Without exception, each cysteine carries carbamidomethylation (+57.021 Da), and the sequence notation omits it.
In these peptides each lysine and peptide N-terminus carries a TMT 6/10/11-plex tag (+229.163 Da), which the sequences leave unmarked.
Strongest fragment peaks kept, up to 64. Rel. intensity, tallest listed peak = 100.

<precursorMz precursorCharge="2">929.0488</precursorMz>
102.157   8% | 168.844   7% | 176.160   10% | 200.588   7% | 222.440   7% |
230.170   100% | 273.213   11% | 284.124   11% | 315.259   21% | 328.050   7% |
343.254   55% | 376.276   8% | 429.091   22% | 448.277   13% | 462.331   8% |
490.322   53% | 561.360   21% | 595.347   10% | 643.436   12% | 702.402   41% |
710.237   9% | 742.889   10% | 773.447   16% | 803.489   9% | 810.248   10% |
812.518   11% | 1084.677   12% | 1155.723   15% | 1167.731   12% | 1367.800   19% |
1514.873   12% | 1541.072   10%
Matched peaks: {"376.276": "y(1)+ +K", "561.360": "y(3)+ +AN", "803.489": "y(5)+ +LE", "1084.677": "y(8)+ +PLA", "1155.723": "y(9)+ +A", "1514.873": "y(12)+ +FPD", "343.254": "b(1)+ +L", "490.322": "b(2)+ +F", "702.402": "b(4)+ +PD", "773.447": "b(5)+ +A", "1367.800": "b(11)+", "315.259": "a(1)+", "462.331": "a(2)+", "284.124": "internal-PDA", "595.347": "internal-PLALEA", "230.170": "intact tag"}
ID: LFPDAPLALEANK
Estimated confidence: confident, 99%
Calculated monoisotopic mass: 1856.0813 Da | Mass error: +0.9 ppm | Bond coverage: 8 of 12 | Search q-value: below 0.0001 | Organism: Rattus norvegicus | Precursor neutral mass: 1856.083 Da | Order taken from the database: P3-D4, P6-A8, L9-E10

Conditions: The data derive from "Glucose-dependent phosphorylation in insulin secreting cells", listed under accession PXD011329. The sample under study is from Rattus norvegicus. Sample conditions: strain: INS-1E; material: cell lysate; medium: Krebs-Ringer bicarbonate HEPES buffer; multiplexed conditions: high glucose 16.7 mM and low glucose 2.5 mM at 5, 30 and 60 min. Protein cleavage by trypsin. Mass spectrometer used: LTQ Orbitrap Elite.